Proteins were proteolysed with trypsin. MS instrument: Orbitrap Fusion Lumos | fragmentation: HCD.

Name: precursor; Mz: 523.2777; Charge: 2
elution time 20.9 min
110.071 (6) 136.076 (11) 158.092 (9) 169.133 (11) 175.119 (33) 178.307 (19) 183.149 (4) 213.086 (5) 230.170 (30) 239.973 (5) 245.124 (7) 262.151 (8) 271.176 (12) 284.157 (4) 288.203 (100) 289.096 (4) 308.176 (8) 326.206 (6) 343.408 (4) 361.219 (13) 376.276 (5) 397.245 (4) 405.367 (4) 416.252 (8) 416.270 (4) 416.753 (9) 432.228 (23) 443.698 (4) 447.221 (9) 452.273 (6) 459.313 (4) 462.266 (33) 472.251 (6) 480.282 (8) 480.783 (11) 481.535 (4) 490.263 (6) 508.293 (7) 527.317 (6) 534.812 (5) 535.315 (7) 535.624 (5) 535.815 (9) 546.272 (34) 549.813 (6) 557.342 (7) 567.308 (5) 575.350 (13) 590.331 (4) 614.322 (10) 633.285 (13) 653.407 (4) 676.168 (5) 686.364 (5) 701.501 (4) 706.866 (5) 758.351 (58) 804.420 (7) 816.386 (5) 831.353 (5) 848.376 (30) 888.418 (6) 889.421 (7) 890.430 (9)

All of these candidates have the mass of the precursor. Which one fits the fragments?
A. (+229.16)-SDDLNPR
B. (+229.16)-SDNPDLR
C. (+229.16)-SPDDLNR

(+229.16)-SDNPDLR (B).

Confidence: 0.90
What each peak is: 175.119 (y1), 288.203 (y2), 614.322 (y5), 432.228 (b2), 546.272 (b3), 758.351 (b5), 158.092 (y1-NH3), 271.176 (y2-NH3), 230.170 (cleaved tag)